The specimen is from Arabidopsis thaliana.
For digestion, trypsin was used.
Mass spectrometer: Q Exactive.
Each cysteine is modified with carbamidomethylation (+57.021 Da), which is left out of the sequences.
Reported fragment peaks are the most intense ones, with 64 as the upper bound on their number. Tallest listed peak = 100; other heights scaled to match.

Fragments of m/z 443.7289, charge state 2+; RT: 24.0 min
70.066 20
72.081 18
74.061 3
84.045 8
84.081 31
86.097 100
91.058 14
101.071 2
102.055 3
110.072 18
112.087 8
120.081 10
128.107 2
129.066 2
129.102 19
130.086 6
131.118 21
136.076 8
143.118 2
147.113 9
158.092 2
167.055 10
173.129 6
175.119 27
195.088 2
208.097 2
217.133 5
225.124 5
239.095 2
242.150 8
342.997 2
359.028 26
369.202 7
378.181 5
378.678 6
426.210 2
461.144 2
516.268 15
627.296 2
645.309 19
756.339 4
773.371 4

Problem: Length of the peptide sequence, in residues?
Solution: Its length is 7 residues.

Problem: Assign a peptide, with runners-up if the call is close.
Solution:
1) LQEFGHR	99%

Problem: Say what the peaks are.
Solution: 86.10 -> immonium L/I, 175.12 -> y1, 645.31 -> y5, 110.07 -> immonium H, 516.27 -> y4, 120.08 -> immonium F, 84.05 -> immonium E-18, 112.09 -> immonium R-17, 242.15 -> b2, 369.20 -> y3, 378.68 -> y6-17^2+, 225.12 -> b2-17, 378.18 -> y6-18^2+, 773.37 -> y6, 756.34 -> y6-17, 102.06 -> immonium E, 158.09 -> y1-17, 627.30 -> y5-18, 195.09 -> int(GH), 101.07 -> immonium Q

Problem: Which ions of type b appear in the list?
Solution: b2.